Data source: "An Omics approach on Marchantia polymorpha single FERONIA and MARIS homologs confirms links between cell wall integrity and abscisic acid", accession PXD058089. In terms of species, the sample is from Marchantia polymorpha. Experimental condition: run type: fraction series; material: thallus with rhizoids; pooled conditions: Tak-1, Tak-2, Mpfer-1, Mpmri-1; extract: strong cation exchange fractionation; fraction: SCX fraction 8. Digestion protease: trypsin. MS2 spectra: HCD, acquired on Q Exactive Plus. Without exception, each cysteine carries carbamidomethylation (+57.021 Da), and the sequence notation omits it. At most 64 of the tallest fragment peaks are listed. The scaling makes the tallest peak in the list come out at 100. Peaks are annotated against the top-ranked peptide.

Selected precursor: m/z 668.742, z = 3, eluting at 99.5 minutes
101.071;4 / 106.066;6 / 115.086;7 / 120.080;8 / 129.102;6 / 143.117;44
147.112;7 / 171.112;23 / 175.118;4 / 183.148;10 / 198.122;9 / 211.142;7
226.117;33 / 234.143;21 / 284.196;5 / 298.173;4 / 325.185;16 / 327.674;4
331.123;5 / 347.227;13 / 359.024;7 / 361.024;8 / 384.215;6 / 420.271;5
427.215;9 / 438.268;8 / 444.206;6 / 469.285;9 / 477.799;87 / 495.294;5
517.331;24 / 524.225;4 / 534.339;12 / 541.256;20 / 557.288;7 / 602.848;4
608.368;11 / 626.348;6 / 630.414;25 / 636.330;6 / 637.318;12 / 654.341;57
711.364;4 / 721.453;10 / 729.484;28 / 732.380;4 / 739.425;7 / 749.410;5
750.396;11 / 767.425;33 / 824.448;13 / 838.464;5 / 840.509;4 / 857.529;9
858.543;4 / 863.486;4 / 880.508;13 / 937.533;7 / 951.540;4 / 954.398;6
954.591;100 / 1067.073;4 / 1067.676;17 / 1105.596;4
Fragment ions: 954.591 (y(9)), 477.799 (y(9)^2+), 654.341 (internal-PLSENL), 143.117 (a(2)), 226.117 (internal-PQ), 729.484 (y(7)), 630.414 (y(6)), 517.331 (y(5)), 171.112 (b(2)), 234.143 (y(2)), 541.256 (internal-PLSEN), 1067.676 (y(10)), 325.185 (internal-PQV), 824.448 (b(8)), 347.227 (y(3)), 534.339 (y(10)^2+), 608.368 (internal-PQVLGI), 183.148 (internal-PL-CO), 469.285 (y(9)-NH3^2+), 198.122 (internal-PQ-CO), 427.215 (internal-PLSE), 438.268 (internal-LPQV), 211.142 (internal-PL), 147.112 (y(1)), 937.533 (b(9)), 129.102 (y(1)-H2O), 444.206 (internal-LSEN), 420.271 (y(8)-H2O^2+), 284.196 (internal-LGI), 331.123 (internal-SEN), 298.173 (internal-PLS), 101.071 (imm. Q), 840.509 (y(8)-NH3), 711.364 (b(7))
Peptide candidates: {"AVPLSENLILPQVLGILSK": "very strong"}
Molecular formula: C93H162N22O26; Theoretical neutral mass: 2003.2031 Da; Intensity explained: 75%; Bonds covered: 11 of 18; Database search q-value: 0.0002; Protein match: Exportin-1/Importin-beta-like domain-containing protein (AXG93_3437s1060, A0A176VZ17); Residues: 455-473; Taxon: Marchantia polymorpha; Residues whose order the peaks leave open: A1-V2, P3-N7, P11-Q12, G15-I16